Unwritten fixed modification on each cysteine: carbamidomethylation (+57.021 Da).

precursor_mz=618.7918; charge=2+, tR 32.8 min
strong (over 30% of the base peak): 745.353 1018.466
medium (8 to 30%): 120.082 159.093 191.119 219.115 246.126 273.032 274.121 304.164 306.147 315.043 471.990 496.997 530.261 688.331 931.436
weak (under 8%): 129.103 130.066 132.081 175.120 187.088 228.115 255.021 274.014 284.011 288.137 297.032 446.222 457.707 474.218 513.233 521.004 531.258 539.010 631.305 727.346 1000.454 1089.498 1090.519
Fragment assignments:
  745.353 y7
  1018.466 y9
  120.082 immonium F
  931.436 y8
  191.119 a2
  219.115 b2
  530.261 y4
  688.331 y6
  159.093 immonium W
  246.126 internal SW-28
  274.121 internal SW
  306.147 b3
  304.164 y2
  175.120 y1
  1089.498 y10
  727.346 y7-18
  457.707 y8-17(2+)
  631.305 y5
  288.137 b3-18
  513.233 y4-17
  1000.454 y9-18
  474.218 b4-18
Leading candidate: FASWGGTPEER (prob. 99%)
Molecular formula: C55H77N15O18; Error: +9.7 ppm; Explained intensity: 78%; Backbone bonds with an ion: 9 of 10; Protein match: N-formyl peptide receptor 2 (FPR2, P25090); Location: 180-190; Taxon: Homo sapiens; Order taken from the database: P8-E9

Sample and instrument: organism=Homo sapiens. Precursors were fragmented using HCD.